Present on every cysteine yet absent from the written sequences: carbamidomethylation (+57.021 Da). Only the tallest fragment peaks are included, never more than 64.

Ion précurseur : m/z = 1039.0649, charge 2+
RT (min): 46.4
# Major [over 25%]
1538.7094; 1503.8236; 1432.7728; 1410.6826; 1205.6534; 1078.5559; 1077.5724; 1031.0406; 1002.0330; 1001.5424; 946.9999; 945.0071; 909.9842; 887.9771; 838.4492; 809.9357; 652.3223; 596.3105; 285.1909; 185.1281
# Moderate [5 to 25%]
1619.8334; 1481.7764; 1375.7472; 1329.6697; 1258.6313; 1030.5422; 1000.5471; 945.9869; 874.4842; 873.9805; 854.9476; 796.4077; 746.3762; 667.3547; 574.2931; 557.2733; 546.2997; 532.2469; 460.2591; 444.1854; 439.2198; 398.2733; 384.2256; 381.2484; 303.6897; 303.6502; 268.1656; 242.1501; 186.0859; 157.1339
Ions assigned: [(157.1339, "a2"), (185.1281, "b2"), (186.0859, "int(GQ)"), (242.1501, "b3"), (384.2256, "y4-H2O"), (546.2997, "a6"), (557.2733, "b6-NH3"), (574.2931, "b6"), (596.3105, "y6"), (667.3547, "y7"), (796.4077, "y8"), (809.9357, "b17^2+"), (838.4492, "b18^2+"), (887.9771, "b19^2+"), (909.9842, "y19-NH3^2+"), (945.0071, "b20^2+"), (946.9999, "y20^2+"), (1000.5471, "b11"), (1001.5424, "b21^2+"), (1030.5422, "precursor-NH3^2+"), (1077.5724, "y11"), (1205.6534, "y12"), (1375.7472, "y14"), (1432.7728, "y15"), (1503.8236, "y16")]
Top candidate: AIGQGFAGGLKPLAEAHGVNIG [very high, 99%]
Molecular formula: C93H149N27O27 | Monoisotopic mass: 2076.1116 Da | Precursor error: +1.7 ppm | Intensity explained: 57% | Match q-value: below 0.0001 | Stretches of unproven order: A1-I2, Q4-F6, G9-L10, P12-A14

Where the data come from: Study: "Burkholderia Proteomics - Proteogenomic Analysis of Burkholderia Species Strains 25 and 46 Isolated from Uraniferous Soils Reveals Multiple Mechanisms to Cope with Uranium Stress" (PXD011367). Sample organism: Burkholderia sp. H5.7(2011). The sample: strain: SRS-46; genome: SAMN08567954; material: cells; treatment: untreated (no uranium); dose: 0 µM uranium; time: 1 day; medium: 4 M medium with 0.04% yeast extract. The peptides result from digestion with trypsin. The spectra were recorded on Q Exactive.